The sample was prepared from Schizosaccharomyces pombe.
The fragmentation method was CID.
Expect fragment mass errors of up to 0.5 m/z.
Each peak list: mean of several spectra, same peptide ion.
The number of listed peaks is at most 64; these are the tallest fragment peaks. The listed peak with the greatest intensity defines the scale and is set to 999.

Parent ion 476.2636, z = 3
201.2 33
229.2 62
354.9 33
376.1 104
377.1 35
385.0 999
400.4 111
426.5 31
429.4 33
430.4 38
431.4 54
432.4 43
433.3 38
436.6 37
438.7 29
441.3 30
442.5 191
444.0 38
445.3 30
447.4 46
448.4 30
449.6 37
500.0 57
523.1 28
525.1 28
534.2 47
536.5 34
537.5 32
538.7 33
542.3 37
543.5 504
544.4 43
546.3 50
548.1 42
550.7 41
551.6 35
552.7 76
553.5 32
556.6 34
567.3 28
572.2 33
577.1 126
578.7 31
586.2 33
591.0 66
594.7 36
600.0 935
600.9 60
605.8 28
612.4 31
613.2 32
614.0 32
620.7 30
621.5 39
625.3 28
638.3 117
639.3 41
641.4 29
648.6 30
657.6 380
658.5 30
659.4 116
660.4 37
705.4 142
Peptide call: IDISDDPRALRR
Match probability: 0.99
Mods: none
Calculated monoisotopic mass: 1425.7688 Da
Explained intensity: 59%
Bond coverage: 6 of 11
Protein match: Ribosome-associated molecular chaperone sks2 (sks2, Q10284)
Position in protein: 253-264
Order taken from the database: P7-R12
Fragment assignments: 229.2 [b2], 385.0 [y6 2+], 400.4 [y10 3+], 429.4 [b4], 442.5 [y7 2+], 543.5 [y9 2+], 600.0 [y10 2+], 657.6 [y11 2+], 659.4 [b6], 660.4 [b6 isotope]